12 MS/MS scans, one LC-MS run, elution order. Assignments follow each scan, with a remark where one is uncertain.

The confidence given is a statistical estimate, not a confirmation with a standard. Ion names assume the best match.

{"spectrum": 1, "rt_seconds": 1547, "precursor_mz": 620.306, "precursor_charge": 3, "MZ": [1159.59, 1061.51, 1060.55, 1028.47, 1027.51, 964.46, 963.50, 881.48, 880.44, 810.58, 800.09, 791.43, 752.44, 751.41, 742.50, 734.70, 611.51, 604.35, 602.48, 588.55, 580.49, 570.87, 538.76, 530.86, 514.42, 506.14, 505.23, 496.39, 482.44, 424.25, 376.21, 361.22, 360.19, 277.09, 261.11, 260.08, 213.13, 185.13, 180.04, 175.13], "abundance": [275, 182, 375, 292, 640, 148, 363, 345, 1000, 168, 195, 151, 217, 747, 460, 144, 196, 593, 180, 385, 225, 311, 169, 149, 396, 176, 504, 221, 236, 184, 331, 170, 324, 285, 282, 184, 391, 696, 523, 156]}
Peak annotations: no ion series assigned
Sequences that fit: none found

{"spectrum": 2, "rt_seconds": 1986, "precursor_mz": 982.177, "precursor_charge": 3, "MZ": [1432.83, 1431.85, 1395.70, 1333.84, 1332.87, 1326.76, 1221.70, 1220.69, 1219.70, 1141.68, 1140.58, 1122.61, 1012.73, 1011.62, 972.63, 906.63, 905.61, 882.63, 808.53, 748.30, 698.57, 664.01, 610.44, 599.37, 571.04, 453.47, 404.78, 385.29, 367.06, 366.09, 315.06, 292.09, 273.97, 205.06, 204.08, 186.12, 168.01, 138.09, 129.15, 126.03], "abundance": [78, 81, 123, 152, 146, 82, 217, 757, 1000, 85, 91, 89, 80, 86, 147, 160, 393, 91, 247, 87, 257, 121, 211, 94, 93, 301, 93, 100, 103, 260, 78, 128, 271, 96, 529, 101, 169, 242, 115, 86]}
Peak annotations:
385.29  y3 +PLR
808.53  y8
404.78  y8++
905.61  y9 +P
453.47  y9++
1122.61  y11 +CN
1219.70  y12 +P
610.44  y12++
1332.87  y13 +L
1431.85  y14 +V
882.63  b8
1011.62  b9 +E
1140.58  b10 +E
571.04  b10++
599.37  b11++ +G
1326.76  b12 +E
664.01  b12++
1395.70  b13-H2O
906.63  y9 M+1
1220.69  y12 M+1
1333.84  y13 M+1
1432.83  y14 M+1
Sequences that fit:
- ETVKPVEVEEGESVVLPCNPPPSAAPLR via the M+1 peak, 90%
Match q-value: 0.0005

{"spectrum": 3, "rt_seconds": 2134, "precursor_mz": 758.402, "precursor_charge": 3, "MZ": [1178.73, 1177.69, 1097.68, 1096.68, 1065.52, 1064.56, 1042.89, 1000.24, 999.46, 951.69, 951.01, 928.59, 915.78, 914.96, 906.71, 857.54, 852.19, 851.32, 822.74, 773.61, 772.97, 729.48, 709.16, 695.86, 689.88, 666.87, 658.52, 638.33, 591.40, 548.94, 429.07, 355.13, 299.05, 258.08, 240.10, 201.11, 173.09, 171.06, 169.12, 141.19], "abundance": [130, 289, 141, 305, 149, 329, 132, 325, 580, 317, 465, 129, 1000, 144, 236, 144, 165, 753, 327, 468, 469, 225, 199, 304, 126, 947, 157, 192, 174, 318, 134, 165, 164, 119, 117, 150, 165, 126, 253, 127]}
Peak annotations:
591.40  y5
709.16  y13++
772.97  y15++ +GA
822.74  y16++ +V
548.94  y16+++
851.32  y17++ +G
915.78  y18++ +Q[+0.9840]
951.01  y19++ +A
999.46  y20++ +P
666.87  y20+++
1042.89  y21++ +S
695.86  y21+++
729.48  b8
857.54  b10 +GA
906.71  y18-H2O++
171.06  b2-H2O
258.08  b3-H2O
355.13  b4-H2O
Sequences that fit:
- TSSPAQ[+0.9840]GVGASVSALRPDLGFVR, 85%
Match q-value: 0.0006

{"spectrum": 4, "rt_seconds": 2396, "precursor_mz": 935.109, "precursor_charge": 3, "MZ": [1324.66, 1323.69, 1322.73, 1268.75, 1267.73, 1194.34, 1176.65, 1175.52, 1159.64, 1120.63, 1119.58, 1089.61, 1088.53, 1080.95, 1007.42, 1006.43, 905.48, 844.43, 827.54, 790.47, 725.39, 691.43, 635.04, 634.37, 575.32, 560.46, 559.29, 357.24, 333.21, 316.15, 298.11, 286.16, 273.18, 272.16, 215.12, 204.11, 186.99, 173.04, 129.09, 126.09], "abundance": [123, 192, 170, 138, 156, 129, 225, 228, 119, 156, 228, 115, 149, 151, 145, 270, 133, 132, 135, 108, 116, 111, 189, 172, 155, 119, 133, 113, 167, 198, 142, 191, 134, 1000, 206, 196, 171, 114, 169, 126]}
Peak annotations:
272.16  y2 +PR
575.32  y5 +TSD
790.47  y7 +SQ
905.48  y8 +D
1006.43  y9 +T
1119.58  y10 +I
635.04  b11++
691.43  b12++ +L
1120.63  y10 M+1
Sequences that fit:
- N[+0.9840]PVVHEFESVELSCIITDSQTSDPR, 60%

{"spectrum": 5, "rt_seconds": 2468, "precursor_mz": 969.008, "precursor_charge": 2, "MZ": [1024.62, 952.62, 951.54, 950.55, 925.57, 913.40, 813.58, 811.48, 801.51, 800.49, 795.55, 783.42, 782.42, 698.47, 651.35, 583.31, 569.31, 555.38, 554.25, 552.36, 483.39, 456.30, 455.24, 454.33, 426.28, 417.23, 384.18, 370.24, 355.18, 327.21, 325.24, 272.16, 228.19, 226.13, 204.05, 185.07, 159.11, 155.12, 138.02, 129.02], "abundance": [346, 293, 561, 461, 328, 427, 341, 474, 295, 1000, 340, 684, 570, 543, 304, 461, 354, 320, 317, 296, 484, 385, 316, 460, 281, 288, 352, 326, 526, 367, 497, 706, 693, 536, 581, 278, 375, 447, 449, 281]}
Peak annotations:
272.16  y2 +PR
185.07  b2 +AI
Sequences that fit:
- AIVPESKNGGSPALNNNPR via the M+2 peak, 25%
- GEPRMQTLPVASALSSHR, 15%

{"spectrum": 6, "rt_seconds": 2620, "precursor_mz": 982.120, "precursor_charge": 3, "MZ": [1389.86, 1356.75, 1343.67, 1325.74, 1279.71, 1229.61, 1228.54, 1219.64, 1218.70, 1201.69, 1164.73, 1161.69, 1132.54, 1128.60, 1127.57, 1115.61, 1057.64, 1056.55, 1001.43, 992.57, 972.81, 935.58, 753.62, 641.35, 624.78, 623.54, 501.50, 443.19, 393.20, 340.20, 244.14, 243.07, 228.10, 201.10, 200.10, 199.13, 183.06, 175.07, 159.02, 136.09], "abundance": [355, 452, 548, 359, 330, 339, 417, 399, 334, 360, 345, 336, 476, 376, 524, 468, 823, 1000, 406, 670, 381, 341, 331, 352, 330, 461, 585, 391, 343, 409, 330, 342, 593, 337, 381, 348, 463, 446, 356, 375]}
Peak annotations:
175.07  y1 +R
393.20  y3 +AM[+15.9949]
641.35  y5 +FT
1056.55  y9
1127.57  y10 +A
1228.54  y11 +T
1343.67  y12 +D
228.10  b2 +QV
1001.43  b9
1132.54  b10 +M
972.81  b18++
340.20  b3-NH3
935.58  b17-H2O++
200.10  a2
1057.64  y9 M+1
1128.60  y10 M+1
1229.61  y11 M+1
Sequences that fit:
- QVEVDAQQCMLEILDTAGTEQFTAM[+15.9949]R via the M+1 peak, 75%
- QVEVDAQ[+0.9840]QCMLEILDTAGTEQFTAM[+15.9949]R, 5%
- QVEVDAQQ[+0.9840]CMLEILDTAGTEQFTAM[+15.9949]R, 5%

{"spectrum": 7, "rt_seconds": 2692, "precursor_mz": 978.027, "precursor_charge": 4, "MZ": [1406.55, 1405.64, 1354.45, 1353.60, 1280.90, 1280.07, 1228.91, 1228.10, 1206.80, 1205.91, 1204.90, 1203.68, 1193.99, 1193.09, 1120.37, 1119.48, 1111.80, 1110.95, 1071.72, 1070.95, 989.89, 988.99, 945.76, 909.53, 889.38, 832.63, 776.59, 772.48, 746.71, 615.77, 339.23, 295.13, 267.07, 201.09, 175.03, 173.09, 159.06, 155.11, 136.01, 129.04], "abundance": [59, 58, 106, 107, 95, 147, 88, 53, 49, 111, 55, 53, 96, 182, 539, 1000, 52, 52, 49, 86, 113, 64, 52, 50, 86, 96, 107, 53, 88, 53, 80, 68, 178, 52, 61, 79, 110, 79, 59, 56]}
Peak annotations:
175.03  y1 +R
201.09  y3++ +II
832.63  y13++
889.38  y14++ +L
945.76  y15++ +L
988.99  y16++ +S
1070.95  y17++ +Y
1119.48  y18++ +P
746.71  y18+++
1193.09  y19++ +F
1228.10  y20++ +A
1280.07  y21++ +C
1353.60  y22++ +F
295.13  b2 +MY
1203.68  b9
267.07  a2
136.01  Imm-Y
159.06  Imm-W
Sequences that fit:
- MYPLKPTWWFCAFPYSLLIFVYDEVRKLIIR via the M+1 peak, 90%
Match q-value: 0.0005

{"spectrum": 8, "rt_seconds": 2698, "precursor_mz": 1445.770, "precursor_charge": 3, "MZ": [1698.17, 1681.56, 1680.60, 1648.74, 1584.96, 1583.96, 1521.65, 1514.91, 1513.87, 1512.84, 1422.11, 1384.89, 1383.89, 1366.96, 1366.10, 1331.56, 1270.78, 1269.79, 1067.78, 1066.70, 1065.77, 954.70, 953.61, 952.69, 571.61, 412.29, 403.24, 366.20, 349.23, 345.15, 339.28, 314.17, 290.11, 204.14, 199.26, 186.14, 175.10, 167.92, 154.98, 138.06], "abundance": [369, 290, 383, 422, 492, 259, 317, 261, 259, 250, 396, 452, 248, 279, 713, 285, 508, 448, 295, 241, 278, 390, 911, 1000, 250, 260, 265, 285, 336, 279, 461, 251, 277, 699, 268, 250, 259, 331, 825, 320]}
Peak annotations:
175.10  y1 +R
345.15  y3 +GI
571.61  y5 +LL
952.69  y8 +PFH
1065.77  y9 +L
1269.79  y11 +GF
1383.89  y12 +N
1512.84  y13 +E
1583.96  y14 +A
314.17  b3 +LIS
199.26  a2
1513.87  y13 M+1
Sequences that fit:
- LISMAYGQIGM[+15.9949]IQALGGFFTYFVILAENGFLPFHLLGIR via the M+1 peak, 35%
- LISMAYGQIGM[+15.9949]IQALGGFFTYFVILAEN[+0.9840]GFLPFHLLGIR, 30%
- LISM[+15.9949]AYGQIGMIQALGGFFTYFVILAEN[+0.9840]GFLPFHLLGIR, 20%

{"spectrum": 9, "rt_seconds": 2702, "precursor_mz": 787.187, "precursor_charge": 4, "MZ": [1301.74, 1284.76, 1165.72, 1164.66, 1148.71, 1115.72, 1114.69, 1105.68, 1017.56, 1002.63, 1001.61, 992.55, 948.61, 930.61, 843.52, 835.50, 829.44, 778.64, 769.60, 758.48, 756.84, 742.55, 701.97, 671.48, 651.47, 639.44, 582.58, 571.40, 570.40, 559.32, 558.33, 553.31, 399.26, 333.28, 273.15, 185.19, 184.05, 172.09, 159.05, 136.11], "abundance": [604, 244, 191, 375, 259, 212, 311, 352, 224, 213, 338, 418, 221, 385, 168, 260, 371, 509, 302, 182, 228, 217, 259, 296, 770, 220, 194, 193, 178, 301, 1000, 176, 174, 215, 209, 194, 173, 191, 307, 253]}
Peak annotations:
333.28  y2 +WK
558.33  y4 +PQ
671.48  y5 +L
742.55  y6 +A
843.52  y7 +T
930.61  y8 +S
1001.61  y9 +A
1114.69  y10 +I
1284.76  y12 +GI
273.15  b3 +ANS
571.40  b6 +GLQ
399.26  b8++ +LL
1017.56  b10 +GY
1164.66  b11 +F
639.44  b12++ +L
553.31  b6-H2O
136.11  Imm-Y
159.05  Imm-W
559.32  y4 M+1
1002.63  y9 M+1
1115.72  y10 M+1
1165.72  b11 M+1
Sequences that fit:
- ANSGLQLLGYFLALGGWVGIIASTALPQWK via the M+1 peak, 90%
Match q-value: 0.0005

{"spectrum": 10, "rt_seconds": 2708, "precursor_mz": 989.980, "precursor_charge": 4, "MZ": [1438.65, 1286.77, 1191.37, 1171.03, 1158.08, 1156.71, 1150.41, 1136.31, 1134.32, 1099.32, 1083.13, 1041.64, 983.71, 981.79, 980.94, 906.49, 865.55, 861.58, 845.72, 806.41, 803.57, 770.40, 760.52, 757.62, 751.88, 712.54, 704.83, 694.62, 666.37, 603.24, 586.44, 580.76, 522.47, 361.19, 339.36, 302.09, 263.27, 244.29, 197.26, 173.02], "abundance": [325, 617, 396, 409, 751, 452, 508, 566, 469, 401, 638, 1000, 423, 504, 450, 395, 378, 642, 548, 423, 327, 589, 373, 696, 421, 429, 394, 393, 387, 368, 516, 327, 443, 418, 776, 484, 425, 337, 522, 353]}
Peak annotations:
361.19  y3 +GER
603.24  y5 +IE
845.72  y7 +EL
1041.64  y9 +PV
1156.71  y10 +D
173.02  b2 +GD
302.09  b3 +E
806.41  b7
Sequences that fit:
- GDEVIEYDGEFSADTLVEFLLDVLEDPVELIEGER via the M+2 peak, 60%

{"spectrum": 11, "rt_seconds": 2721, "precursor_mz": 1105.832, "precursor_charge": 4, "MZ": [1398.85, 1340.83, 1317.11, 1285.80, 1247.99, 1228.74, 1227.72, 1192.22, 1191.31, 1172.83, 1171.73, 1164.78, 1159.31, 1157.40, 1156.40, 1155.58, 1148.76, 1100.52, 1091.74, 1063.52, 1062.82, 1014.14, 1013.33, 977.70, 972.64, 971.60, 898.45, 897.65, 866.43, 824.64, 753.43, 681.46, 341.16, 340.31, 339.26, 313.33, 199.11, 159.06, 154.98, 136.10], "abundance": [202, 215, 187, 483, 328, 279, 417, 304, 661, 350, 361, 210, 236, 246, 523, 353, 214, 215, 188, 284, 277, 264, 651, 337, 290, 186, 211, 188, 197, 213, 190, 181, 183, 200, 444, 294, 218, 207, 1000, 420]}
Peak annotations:
1227.72  y10
1340.83  y11 +I
977.70  y16++
1013.33  y17++ +A
1062.82  y18++ +V
1155.58  y19++ +W
1191.31  y20++ +A
1247.99  y21++ +L
681.46  b5
1148.76  b19++
136.10  Imm-Y
159.06  Imm-W
1228.74  y10 M+1
Sequences that fit:
- KLYYLLQEGSYGYSFILAWVAFAFTFISGLM[+15.9949]YMILRK via the M+1 peak, 45%
- KLYYLLQEGSYGYSFILAWVAFAFTFISGLMYM[+15.9949]ILRK via the M+1 peak, 40%

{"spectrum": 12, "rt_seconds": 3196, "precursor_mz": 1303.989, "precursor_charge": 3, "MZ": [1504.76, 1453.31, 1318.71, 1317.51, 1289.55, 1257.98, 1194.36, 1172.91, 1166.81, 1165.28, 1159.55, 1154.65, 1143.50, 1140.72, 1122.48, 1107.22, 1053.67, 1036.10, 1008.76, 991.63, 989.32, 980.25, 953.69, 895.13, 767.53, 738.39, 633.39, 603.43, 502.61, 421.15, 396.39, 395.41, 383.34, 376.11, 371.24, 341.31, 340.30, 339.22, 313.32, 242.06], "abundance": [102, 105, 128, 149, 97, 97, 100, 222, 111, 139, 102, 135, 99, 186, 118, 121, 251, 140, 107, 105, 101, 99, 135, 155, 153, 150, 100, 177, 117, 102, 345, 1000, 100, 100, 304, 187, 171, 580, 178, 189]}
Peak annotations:
371.24  y3 +PVR
603.43  y5 +TM
376.11  y6++ +F
1053.67  y9 +CSI
1154.65  y10 +T
1317.51  y11 +Y
242.06  b2 +IQ
953.69  b18++
989.32  b19++ +A
980.25  b19-H2O++
1194.36  b23-H2O++
1318.71  y11 M+1
Sequences that fit:
- IQLVSSTPHELSISISNVALADEGEYTCSIFTMPVR via the M+2 peak, 90%
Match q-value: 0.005

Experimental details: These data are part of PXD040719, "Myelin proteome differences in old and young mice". The biological material was derived from Mus musculus. Recorded for this sample: strain: C57BL/6J; material: sciatic nerve myelin fraction (pooled nerves); extract: myelin isolated by sucrose gradient ultracentrifugation. Digestion: trypsin. Instrument used: Orbitrap Fusion Lumos. Fragmentation used: HCD. Expect fragment mass errors of up to 0.5 m/z.